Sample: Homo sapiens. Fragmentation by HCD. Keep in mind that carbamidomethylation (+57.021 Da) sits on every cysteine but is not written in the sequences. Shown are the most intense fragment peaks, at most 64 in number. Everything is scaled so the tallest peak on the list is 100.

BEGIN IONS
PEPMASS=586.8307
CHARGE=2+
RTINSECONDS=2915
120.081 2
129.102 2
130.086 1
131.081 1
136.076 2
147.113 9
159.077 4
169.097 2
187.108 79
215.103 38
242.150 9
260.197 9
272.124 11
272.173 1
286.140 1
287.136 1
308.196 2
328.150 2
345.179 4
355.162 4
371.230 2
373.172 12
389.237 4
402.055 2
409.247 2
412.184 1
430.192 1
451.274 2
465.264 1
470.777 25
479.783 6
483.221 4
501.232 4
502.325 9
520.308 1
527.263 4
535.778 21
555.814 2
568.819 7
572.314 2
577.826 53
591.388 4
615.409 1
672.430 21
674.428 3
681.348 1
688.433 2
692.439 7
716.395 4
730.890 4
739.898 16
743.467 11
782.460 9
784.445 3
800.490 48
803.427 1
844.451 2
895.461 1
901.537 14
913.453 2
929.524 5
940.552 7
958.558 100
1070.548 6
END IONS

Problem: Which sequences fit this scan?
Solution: DVGTGAGLLEIK
Estimated probability: 99%
Could also be: none close

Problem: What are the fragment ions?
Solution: 129.10 -> y1-H2O, 130.09 -> y1-NH3, 131.08 -> internal GT-CO, 147.11 -> y1, 159.08 -> internal GT, 187.11 -> a2, 215.10 -> b2, 242.15 -> internal AGL, 260.20 -> y2, 272.12 -> b3, 287.14 -> internal GTGA, 345.18 -> a4, 355.16 -> b4-H2O, 371.23 -> y3-H2O, 373.17 -> b4, 389.24 -> y3, 412.18 -> b5-H2O, 430.19 -> b5, 451.27 -> y9^2+, 470.78 -> y10-H2O^2+, 479.78 -> y10^2+, 483.22 -> b6-H2O, 501.23 -> b6, 502.33 -> y4, 520.31 -> y11-H2O^2+, 577.83 -> precursor-H2O^2+, 615.41 -> y5, 672.43 -> y6, 743.47 -> y7, 800.49 -> y8, 895.46 -> b10-H2O, 901.54 -> y9, 940.55 -> y10-H2O, 958.56 -> y10

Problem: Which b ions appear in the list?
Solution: b2, b3, b4, b5 and b6.

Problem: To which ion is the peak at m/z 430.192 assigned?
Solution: m/z 430.192: b5, the first 5 residues (DVGTG), charge 1+.

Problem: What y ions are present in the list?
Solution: y1, y2, y3, y4, y5, y6, y7, y8, y9 and y10.

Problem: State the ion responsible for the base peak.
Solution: The ion at m/z 958.558 is y10, corresponding to the last 10 residues (GTGAGLLEIK), charge 1+.